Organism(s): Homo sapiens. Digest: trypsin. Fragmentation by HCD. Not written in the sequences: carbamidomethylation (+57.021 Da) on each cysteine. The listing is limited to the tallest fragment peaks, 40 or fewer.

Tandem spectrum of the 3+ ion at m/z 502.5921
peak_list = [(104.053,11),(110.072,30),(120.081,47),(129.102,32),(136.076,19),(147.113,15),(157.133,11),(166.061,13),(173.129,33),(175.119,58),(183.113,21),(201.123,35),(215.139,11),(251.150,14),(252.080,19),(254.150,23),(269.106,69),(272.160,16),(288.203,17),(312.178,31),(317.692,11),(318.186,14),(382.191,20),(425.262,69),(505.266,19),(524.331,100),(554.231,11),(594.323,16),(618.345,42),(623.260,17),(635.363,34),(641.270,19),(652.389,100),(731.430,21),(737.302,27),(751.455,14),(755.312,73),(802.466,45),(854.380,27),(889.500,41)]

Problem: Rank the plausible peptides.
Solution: MHLN[+0.9840]GSNVQVLHR, 98%

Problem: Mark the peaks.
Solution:
y4+: 524.331
y5+: 652.389
b7+: 755.312
b2+: 269.106
y3+: 425.262
y1+: 175.119
y5-NH3+: 635.363
y2+: 312.178
immonium H: 110.072
b8+: 854.380
b7-H2O+: 737.302
b3+: 382.191
b6+: 641.270
b6-H2O+: 623.260
y5-NH3++: 318.186
int(HL): 251.150
y6+: 751.455
immonium M: 104.053

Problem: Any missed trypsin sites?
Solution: No.

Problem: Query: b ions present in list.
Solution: b2, b3, b6, b7 and b8.

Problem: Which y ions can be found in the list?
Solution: y1, y2, y3, y4, y5 and y6.